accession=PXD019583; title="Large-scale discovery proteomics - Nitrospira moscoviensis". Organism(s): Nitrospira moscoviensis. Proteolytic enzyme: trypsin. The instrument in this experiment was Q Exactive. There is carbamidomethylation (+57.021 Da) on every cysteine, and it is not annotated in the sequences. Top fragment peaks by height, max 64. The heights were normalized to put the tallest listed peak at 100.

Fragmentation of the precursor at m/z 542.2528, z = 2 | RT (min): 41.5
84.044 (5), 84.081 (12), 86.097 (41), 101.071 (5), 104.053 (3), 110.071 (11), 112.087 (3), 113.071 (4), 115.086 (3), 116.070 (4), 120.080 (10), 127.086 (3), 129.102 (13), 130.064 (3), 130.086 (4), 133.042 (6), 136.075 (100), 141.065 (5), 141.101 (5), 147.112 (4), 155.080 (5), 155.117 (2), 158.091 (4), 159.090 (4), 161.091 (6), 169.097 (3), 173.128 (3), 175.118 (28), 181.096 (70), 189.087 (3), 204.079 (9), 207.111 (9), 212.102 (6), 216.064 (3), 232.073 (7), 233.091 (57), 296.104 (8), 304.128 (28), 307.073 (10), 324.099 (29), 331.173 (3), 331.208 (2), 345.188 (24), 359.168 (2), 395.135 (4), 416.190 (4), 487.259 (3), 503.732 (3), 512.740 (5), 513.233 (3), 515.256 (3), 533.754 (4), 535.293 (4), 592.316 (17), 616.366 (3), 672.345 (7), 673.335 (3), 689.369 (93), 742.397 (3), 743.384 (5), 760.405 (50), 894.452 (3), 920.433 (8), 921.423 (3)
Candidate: YCAPGGFGVR (confidence 99%)
Molecular formula: C48H70N14O13S
Calculated mass: 1082.4967 Da
Precursor error: -5.3 ppm
Share of listed intensity explained: 56%
Organism: Nitrospira moscoviensis
Stretches of unproven order: G6-F7, G8-V9
Fragment matches: 175.12 is y1+ | 331.21 is y3+ | 535.29 is y5+ | 592.32 is y6+ | 689.37 is y7+ | 345.19 is y7++ | 760.41 is y8+ | 920.43 is y9+ | 324.10 is b2+ | 395.14 is b3+ | 158.09 is y1-NH3+ | 672.35 is y7-NH3+ | 743.38 is y8-NH3+ | 296.10 is a2+ | 127.09 is PG-CO internal | 141.10 is AP-CO internal | 155.08 is PG internal | 169.10 is AP internal | 204.08 is CA-CO internal | 212.10 is PGG internal | 232.07 is CA internal | 359.17 is PGGF internal | 416.19 is PGGFG internal | 515.26 is PGGFGV internal | 112.09 is imm(R-NH3) | 120.08 is imm(F) | 133.04 is imm(C(cam)) | 136.08 is imm(Y)